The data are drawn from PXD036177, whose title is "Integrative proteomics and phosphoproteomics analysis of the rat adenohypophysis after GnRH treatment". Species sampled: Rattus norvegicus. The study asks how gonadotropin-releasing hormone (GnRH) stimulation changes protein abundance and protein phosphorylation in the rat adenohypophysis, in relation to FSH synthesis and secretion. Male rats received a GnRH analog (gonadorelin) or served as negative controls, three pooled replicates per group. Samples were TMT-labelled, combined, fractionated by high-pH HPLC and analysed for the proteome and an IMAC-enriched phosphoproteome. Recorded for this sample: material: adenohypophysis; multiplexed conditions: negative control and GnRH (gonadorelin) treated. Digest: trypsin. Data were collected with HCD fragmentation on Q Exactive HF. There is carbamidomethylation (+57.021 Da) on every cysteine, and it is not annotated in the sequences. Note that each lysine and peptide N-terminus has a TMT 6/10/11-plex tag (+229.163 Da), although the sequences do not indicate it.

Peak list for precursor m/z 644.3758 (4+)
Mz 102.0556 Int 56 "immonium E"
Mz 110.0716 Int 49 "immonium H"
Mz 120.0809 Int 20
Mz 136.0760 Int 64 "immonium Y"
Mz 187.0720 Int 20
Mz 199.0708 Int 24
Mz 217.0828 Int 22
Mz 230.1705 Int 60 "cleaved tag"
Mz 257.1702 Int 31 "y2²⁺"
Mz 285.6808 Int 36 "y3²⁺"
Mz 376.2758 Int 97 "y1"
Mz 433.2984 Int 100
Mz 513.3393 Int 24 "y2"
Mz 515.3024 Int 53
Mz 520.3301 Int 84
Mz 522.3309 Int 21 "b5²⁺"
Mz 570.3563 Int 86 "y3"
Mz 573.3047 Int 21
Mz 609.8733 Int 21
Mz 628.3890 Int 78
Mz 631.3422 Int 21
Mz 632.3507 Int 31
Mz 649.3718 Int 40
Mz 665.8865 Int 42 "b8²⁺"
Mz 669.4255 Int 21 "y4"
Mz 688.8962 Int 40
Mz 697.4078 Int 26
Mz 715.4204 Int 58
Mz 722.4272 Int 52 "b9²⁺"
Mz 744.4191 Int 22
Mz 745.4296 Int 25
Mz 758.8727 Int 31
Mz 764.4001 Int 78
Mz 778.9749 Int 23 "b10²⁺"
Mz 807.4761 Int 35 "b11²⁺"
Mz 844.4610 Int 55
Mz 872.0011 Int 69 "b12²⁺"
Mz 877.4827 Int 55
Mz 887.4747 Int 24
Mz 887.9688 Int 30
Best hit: LLDKDTGELLGEYVGHK
P(correct): 99%
Modifications: only the fixed ones | Monoisotopic mass: 2573.4673 Da | Bond coverage: 10 of 16 | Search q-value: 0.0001 | Neutral mass: 2573.474 Da | Stretches of unproven order: L1-D5, T6-E8
Probably co-isolated: DLGLSESGEDVNAAILDESGK (4+, m/z 645.09): 433.2984 (y2); 515.3024 (b3); 520.3301 (y3); 628.3890 (b4); 649.3718 (y4); 715.4204 (b5); 764.4001 (y5); 844.4610 (b6); 877.4827 (y6)